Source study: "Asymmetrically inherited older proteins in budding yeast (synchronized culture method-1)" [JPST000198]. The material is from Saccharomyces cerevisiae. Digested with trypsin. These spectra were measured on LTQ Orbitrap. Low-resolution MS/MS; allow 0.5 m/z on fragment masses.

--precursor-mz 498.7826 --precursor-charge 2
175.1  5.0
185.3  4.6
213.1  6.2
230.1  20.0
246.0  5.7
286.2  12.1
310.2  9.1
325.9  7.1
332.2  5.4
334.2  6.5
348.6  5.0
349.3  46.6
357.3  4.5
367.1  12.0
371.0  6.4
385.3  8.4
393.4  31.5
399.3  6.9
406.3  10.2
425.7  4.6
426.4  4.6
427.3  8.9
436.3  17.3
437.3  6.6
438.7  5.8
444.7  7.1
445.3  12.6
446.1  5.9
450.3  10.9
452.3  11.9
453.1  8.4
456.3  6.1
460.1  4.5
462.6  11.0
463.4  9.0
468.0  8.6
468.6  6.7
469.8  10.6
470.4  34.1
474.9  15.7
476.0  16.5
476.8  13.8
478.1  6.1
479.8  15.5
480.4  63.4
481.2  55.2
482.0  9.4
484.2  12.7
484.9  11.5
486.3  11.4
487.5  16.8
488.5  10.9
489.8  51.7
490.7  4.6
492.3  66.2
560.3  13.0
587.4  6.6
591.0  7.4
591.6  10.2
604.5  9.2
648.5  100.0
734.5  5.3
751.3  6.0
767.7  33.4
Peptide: no reliable match